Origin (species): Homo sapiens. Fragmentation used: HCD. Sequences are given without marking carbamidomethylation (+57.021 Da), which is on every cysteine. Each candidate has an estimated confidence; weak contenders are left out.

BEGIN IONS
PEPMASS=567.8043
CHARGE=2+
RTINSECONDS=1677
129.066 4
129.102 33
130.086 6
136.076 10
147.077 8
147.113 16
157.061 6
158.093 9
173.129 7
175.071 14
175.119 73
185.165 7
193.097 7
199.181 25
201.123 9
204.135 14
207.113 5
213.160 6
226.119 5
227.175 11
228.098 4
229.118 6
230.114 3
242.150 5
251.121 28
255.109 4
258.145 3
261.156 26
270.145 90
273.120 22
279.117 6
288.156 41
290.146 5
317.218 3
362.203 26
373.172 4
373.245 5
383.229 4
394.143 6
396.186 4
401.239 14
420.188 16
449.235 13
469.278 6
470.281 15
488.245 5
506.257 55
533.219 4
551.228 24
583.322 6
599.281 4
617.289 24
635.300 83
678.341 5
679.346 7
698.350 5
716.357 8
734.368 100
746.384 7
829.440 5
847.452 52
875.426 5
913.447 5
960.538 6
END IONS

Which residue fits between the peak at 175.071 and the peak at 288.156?
Observed 113.085, residue mass 113.084, matched to leucine or isoleucine (L/I).

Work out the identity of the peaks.
147.113 [y1] | 204.135 [y2] | 261.156 [y3] | 362.203 [y4] | 449.235 [y5] | 506.257 [y6] | 635.300 [y7] | 734.368 [y8] | 847.452 [y9] | 960.538 [y10] | 175.071 [b2] | 288.156 [b3] | 401.239 [b4] | 129.102 [y1-H2O] | 130.086 [y1-NH3] | 488.245 [y6-H2O] | 617.289 [y7-H2O] | 716.357 [y8-H2O] | 829.440 [y9-H2O] | 157.061 [b2-H2O] | 270.145 [b3-H2O] | 383.229 [b4-H2O] | 147.077 [a2] | 373.245 [a4] | 173.129 [int. SL-CO] | 185.165 [int. LV-CO] | 199.181 [int. LL-CO] | 201.123 [int. SL] | 213.160 [int. LV] | 227.175 [int. LL] | 229.118 [int. VE] | 373.172 [int. VEGS]

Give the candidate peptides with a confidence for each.
1. SSLLVEGSTGGK 0.99